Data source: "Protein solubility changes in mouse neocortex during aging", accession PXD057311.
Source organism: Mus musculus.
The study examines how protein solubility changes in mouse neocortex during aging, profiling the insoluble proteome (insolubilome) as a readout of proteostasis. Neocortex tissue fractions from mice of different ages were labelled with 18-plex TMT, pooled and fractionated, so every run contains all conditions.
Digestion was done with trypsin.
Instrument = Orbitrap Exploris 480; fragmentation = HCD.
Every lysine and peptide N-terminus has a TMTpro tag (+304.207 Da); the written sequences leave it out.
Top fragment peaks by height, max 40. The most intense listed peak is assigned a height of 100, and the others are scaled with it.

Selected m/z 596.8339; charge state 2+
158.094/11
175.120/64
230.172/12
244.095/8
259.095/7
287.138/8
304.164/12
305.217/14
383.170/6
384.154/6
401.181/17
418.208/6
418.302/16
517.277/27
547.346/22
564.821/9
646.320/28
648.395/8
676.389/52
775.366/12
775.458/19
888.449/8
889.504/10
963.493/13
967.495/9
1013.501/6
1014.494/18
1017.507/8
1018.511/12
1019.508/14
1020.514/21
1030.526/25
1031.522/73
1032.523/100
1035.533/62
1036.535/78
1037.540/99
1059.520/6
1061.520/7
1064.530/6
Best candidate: LEEVNER
Estimated probability: 0.99
Mods: only the fixed ones; Error: +9.4 ppm; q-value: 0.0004; Protein: Transient receptor potential cation channel subfamily M member 3 (Trpm3, J9SQF3); Protein positions: 1257-1263; Taxon: Mus musculus; Observed mass: 1191.653 Da
Annotated peaks:
m/z 158.094: y1-NH3
m/z 175.120: y1
m/z 287.138: y2-NH3
m/z 304.164: y2
m/z 305.217: tag ion
m/z 401.181: y3-NH3
m/z 418.208: y3
m/z 418.302: b1
m/z 517.277: y4
m/z 547.346: b2
m/z 646.320: y5
m/z 648.395: a3
m/z 676.389: b3
m/z 775.366: y6
m/z 775.458: b4
m/z 889.504: b5